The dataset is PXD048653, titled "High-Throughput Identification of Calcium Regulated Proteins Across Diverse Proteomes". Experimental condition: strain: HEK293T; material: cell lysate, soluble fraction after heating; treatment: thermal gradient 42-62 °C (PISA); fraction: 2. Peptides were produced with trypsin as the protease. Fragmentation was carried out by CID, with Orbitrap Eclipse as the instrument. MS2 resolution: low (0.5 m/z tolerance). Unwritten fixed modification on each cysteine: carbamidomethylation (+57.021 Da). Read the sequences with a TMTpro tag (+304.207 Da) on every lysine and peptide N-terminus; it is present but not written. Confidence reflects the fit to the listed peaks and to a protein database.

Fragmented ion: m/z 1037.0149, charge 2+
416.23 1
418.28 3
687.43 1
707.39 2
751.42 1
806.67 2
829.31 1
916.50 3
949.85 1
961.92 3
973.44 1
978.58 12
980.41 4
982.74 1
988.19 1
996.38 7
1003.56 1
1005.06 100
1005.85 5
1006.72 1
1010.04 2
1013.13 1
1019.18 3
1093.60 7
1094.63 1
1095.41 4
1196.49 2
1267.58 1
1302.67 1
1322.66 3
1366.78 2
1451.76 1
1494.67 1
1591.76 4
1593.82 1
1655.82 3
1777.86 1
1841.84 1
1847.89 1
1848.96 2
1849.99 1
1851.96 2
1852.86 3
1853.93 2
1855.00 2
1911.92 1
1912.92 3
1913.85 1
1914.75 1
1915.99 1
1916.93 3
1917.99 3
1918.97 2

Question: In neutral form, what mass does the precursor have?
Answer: M = (m/z − 1.00728) × 2 = 2072.015 Da.

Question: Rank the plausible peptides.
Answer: {"LGM[+15.9949]ENDDTAVQYAIGR": "firm, 99%"}

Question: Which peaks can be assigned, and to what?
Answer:
b1+: 418.28
y6+: 707.39
y9+: 978.58
b6+: 980.41
y10+: 1093.60
y10+ M+1: 1094.63
b7+: 1095.41
y12+: 1322.66
b10+: 1366.78
y15+: 1655.82

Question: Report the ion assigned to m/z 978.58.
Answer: Peak m/z 978.58 -> y9+: the last 9 residues (TAVQYAIGR), charge 1+.

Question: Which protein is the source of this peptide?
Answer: Cleavage stimulation factor subunit 1 (CSTF1, Q05048), residues 56 to 71.

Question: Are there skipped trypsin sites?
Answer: No missed sites.